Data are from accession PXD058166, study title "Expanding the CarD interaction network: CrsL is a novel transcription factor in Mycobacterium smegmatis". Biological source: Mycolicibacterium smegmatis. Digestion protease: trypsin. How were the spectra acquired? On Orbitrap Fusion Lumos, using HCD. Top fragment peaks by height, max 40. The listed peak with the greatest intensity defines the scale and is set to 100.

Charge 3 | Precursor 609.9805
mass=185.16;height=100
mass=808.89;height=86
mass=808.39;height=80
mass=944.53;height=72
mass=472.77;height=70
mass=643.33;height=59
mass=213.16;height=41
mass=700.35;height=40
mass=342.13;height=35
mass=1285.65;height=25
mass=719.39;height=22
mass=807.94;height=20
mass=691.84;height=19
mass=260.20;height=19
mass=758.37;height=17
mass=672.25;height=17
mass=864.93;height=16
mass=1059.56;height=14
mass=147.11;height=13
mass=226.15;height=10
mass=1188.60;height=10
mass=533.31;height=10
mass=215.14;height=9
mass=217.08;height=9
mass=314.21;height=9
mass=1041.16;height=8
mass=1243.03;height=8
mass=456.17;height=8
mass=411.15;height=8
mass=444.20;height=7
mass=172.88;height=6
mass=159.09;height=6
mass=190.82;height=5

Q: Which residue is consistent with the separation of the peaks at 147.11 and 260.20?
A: The difference is 113.09, which corresponds to leucine or isoleucine (L/I), residue mass 113.08.

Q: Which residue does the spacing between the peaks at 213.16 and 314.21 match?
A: The gap equals 101.05 and corresponds to threonine (T), which has a residue mass of 101.05.

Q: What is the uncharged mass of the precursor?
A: Evaluating 3 × (m/z − 1.00728) gives 1826.920 Da.

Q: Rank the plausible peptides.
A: VLTDNPEDPKWSWLK
How sure: very strong

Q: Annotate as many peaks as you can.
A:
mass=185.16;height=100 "a2"
mass=808.89;height=86 "y13^2 M+1"
mass=808.39;height=80 "y13^2"
mass=944.53;height=72 "y7"
mass=472.77;height=70 "y7^2"
mass=643.33;height=59 "y10^2"
mass=213.16;height=41 "b2"
mass=700.35;height=40 "y11^2"
mass=342.13;height=35 "internal PED"
mass=1285.65;height=25 "y10"
mass=719.39;height=22 "y5"
mass=807.94;height=20 "?"
mass=691.84;height=19 "?"
mass=260.20;height=19 "y2"
mass=758.37;height=17 "?"
mass=672.25;height=17 "?"
mass=864.93;height=16 "y14^2"
mass=1059.56;height=14 "y8"
mass=147.11;height=13 "y1"
mass=226.15;height=10 "internal PK"
mass=1188.60;height=10 "y9"
mass=533.31;height=10 "y4"
mass=215.14;height=9 "internal LT"
mass=217.08;height=9 "internal TD"
mass=314.21;height=9 "b3"
mass=1041.16;height=8 "?"
mass=1243.03;height=8 "?"
mass=456.17;height=8 "internal DNPE"
mass=411.15;height=8 "?"
mass=444.20;height=7 "?"
mass=172.88;height=6 "?"
mass=159.09;height=6 "imm W"
mass=190.82;height=5 "?"

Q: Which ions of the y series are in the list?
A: y1, y2, y4, y5, y7, y8, y9, y10, y11, y13 and y14.

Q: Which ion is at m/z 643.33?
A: m/z 643.33, ion y10^2, the last 10 residues (PEDPKWSWLK), charge 2+.

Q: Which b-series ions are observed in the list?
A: b2 and b3.

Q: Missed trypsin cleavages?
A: After K10; 1 in total.